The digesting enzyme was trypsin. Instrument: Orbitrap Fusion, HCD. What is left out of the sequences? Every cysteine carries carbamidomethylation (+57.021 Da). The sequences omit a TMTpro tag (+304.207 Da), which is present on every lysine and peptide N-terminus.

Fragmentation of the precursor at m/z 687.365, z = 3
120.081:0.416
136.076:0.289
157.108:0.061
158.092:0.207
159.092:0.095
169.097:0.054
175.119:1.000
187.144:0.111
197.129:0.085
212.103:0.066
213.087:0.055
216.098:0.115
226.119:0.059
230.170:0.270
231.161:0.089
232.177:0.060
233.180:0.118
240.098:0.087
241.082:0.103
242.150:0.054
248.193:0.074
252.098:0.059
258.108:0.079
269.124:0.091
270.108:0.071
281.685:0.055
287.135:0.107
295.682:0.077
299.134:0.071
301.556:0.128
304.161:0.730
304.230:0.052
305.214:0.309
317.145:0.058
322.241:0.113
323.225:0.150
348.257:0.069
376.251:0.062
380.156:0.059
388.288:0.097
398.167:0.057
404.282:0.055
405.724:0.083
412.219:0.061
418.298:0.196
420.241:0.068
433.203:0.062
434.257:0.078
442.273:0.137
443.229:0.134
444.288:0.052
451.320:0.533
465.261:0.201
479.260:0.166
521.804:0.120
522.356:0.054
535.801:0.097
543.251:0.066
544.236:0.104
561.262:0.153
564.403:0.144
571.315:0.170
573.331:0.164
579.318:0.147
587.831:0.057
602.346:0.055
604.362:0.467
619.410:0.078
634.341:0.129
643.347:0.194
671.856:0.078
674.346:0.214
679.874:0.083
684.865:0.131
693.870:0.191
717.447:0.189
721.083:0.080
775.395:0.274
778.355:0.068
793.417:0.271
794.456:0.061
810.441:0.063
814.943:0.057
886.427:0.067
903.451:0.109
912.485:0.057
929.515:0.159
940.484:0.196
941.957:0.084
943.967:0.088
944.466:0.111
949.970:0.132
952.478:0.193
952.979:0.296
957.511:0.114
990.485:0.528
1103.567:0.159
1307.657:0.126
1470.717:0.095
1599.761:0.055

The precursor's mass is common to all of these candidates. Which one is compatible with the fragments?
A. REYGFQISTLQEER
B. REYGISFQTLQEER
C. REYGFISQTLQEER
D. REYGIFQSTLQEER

Best fit: C

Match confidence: high, 99%
Identified fragments: {"175.119": "y1", "304.161": "y2", "433.203": "y3", "561.262": "y4", "674.346": "y5", "775.395": "y6", "903.451": "y7", "990.485": "y8", "1103.567": "y9", "1307.657": "y11", "1470.717": "y12", "1599.761": "y13", "231.161": "b1^2", "295.682": "b2^2", "810.441": "b4", "405.724": "b4^2", "957.511": "b5", "479.260": "b5^2", "535.801": "b6^2", "579.318": "b7^2", "643.347": "b8^2", "693.870": "b9^2", "157.108": "y1-18", "158.092": "y1-17", "287.135": "y2-17", "543.251": "y4-18", "544.236": "y4-17", "886.427": "y7-17", "443.229": "y7-18^2", "573.331": "b2-17", "793.417": "b4-17", "940.484": "b5-17", "634.341": "b8-18^2", "684.865": "b9-18^2", "929.515": "a5", "216.098": "internal SQ", "240.098": "internal QE-18", "242.150": "internal LQ", "258.108": "internal QE", "299.134": "internal SQT-18", "317.145": "internal SQT", "120.081": "imm. F", "136.076": "imm. Y", "305.214": "intact tag"}